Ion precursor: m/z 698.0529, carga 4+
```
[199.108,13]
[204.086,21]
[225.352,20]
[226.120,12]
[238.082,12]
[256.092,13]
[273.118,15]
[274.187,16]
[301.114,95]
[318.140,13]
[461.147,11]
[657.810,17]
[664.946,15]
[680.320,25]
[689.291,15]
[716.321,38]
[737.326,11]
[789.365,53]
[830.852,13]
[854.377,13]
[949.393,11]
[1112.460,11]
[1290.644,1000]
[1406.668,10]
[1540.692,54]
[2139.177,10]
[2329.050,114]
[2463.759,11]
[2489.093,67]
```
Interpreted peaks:
| m/z | ion |
|---|---|
| 2329.05 | y21+ |
| 301.11 | b2+ |
| 2489.09 | y22+ |
| 1540.69 | y14+ |
| 716.32 | y6+ |
| 657.81 | y12++ |
| 273.12 | a2+ |
| 830.85 | b15++ |
| 1112.46 | b9+ |
| 461.15 | b3+ |
Ranked matches:
#1 (+57.02)-DQC(+57.02)PGDRPEHPEAGGIYHC(+57.02)HNSAK (0.30)
#2 D(+57.02)QC(+57.02)PGDRPEHPEAGGIYHC(+57.02)HNSAK (0.05)
The site of the modification is ambiguous.
Measured neutral mass: 2788.182 Da

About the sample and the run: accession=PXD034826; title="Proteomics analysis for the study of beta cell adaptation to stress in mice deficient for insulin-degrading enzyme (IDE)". Derived from Mus musculus. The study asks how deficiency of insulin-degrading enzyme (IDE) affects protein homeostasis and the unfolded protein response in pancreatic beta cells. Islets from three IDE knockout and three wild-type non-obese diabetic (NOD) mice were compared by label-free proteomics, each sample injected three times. Sample details: strain: NOD; material: pancreatic islets. The proteins had been digested by trypsin. Recorded on timsTOF. Fragments with a clear isotope pattern were recalculated as singly charged ions.